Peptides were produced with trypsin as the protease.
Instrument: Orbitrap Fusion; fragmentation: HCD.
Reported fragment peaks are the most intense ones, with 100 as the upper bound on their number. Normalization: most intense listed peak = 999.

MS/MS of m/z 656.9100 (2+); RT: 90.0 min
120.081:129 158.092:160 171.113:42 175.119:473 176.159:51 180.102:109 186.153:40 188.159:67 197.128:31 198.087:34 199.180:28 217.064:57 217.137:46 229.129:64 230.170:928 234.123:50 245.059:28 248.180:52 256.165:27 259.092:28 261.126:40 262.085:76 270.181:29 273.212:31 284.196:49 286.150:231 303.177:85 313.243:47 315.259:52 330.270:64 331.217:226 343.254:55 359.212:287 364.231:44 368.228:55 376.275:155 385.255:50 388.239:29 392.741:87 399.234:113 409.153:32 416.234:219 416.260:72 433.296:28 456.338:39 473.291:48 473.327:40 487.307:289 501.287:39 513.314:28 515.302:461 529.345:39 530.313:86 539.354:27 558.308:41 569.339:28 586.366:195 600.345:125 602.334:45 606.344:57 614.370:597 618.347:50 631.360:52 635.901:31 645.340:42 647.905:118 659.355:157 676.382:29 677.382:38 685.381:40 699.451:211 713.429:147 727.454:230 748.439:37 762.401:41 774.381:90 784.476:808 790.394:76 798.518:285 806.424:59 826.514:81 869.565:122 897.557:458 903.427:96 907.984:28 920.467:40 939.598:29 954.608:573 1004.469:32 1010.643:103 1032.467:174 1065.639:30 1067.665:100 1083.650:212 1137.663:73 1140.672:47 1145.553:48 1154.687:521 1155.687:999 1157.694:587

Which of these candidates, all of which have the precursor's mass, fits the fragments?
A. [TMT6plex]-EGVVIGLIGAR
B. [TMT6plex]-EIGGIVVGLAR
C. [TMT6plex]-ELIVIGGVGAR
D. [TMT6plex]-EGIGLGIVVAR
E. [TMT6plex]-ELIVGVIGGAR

Choice A, [TMT6plex]-EGVVIGLIGAR. A count of matched b and y ions gives 17 for A, 6 for B, 6 for C, 5 for D and 7 for E.

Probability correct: 0.99
Fragment annotation:
tag ion	230.170
b6	784.476
b4	614.370
y10	954.608
y1	175.119
b3	515.302
b7	897.557
a3	487.307
b1	359.212
y8	798.518
y3-NH3	286.150
b5	727.454
a1	331.217
b2	416.234
y7	699.451
y6	586.366
y1-NH3	158.092
a7	869.565
parent-H2O^2+	647.905
y4-NH3	399.234
b8	1010.643
b9	1067.665
y3	303.177
y4	416.260
y2-NH3	229.129
int(IGL)	284.196
int(IG)	171.113
y5	529.345
int(VIG)	270.181
a2	388.239
y6-NH3	569.339
int(GVV)	256.165